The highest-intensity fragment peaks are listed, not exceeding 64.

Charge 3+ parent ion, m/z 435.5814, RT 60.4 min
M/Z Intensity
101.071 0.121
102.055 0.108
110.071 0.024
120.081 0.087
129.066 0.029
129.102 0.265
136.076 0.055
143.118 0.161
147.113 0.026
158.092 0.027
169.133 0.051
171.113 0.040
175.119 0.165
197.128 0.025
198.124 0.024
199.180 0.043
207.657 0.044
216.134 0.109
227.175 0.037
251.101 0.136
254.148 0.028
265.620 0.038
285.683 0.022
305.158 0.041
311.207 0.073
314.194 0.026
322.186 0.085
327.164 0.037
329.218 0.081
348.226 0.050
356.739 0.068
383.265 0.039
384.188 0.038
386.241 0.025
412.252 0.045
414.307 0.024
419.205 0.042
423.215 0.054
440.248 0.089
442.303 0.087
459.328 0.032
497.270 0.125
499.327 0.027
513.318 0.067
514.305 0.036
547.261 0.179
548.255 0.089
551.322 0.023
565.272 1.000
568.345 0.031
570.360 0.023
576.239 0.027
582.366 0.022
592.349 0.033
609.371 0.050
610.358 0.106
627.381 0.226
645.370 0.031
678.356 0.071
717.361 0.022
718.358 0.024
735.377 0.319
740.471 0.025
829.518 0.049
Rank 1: SKLLQGIENFR
Conf.: 0.98
Chemical formula: C58H97N17O17
Calculated mass: 1303.7248 Da
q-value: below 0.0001
Peak labels: 565.272 (y4) | 735.377 (y6) | 627.381 (b6) | 547.261 (y4-H2O) | 175.119 (y1) | 143.118 (GI-CO internal) | 101.071 (Q immonium) | 216.134 (b2) | 102.055 (E immonium) | 610.358 (b6-NH3) | 442.303 (b4) | 120.081 (F immonium) | 322.186 (y2) | 329.218 (b3) | 311.207 (b3-H2O) | 678.356 (y5) | 423.215 (y7-H2O++) | 609.371 (b6-H2O) | 412.252 (LLQG internal) | 199.180 (LL-CO internal) | 419.205 (y3-NH3) | 305.158 (y2-NH3) | 171.113 (GI internal) | 227.175 (LL internal) | 158.092 (y1-NH3) | 314.194 (b6++) | 740.471 (b7) | 198.124 (b2-H2O) | 414.307 (a4) | 570.360 (b5) | 285.683 (b5++) | 717.361 (y6-H2O)

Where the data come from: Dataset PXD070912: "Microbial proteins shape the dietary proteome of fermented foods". Conditions of this sample: material: tempeh; extract: SDS lysate, S-Trap tryptic peptides. Cleaved with trypsin. For these measurements the instrument was Orbitrap Exploris 480 and fragmentation was done by HCD.